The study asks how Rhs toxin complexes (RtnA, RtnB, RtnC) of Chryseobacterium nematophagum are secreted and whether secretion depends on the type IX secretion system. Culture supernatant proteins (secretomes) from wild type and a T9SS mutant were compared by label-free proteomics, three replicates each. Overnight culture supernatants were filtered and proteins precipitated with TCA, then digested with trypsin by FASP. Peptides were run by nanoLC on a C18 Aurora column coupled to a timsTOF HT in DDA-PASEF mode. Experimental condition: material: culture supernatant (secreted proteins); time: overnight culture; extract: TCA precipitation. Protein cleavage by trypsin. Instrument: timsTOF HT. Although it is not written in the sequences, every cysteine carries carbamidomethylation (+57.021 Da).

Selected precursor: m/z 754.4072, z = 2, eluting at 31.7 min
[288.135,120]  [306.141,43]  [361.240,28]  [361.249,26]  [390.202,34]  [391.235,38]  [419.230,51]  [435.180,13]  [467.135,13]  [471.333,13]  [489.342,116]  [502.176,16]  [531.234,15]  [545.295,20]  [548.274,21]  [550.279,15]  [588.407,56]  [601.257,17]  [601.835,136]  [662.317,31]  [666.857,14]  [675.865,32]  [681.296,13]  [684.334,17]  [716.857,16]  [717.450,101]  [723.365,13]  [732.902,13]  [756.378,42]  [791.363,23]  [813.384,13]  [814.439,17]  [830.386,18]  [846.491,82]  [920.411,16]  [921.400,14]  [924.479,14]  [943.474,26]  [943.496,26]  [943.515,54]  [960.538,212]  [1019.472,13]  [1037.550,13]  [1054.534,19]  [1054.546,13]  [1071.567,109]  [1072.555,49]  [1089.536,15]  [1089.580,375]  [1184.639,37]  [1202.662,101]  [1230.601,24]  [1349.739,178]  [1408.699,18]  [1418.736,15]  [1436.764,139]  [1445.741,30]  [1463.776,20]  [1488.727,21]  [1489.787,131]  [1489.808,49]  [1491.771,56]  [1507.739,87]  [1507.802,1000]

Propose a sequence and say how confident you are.
ASFIENEEVKTLK (99%)

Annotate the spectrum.
288.135 [b3-H2O]; 306.141 [b3]; 361.249 [y3]; 390.202 [int. FIE]; 391.235 [a4]; 419.230 [b4]; 471.333 [y4-H2O]; 489.342 [y4]; 502.176 [int. ENEE]; 545.295 [y9++]; 548.274 [b5]; 588.407 [y5]; 601.835 [y10++]; 662.317 [b6]; 666.857 [y11-NH3++]; 717.450 [y6]; 791.363 [b7]; 846.491 [y7]; 920.411 [b8]; 943.515 [y8-NH3]; 960.538 [y8]; 1019.472 [b9]; 1071.567 [y9-H2O]; 1072.555 [y9-NH3]; 1089.580 [y9]; 1184.639 [y10-H2O]; 1202.662 [y10]; 1230.601 [b11-H2O]; 1349.739 [y11]; 1436.764 [y12]; 1507.802 [parent]

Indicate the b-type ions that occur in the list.
b3, b4, b5, b6, b7, b8 and b9.

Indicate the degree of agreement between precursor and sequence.
The calculated m/z comes out at 754.4038, for an error of +4.6 ppm.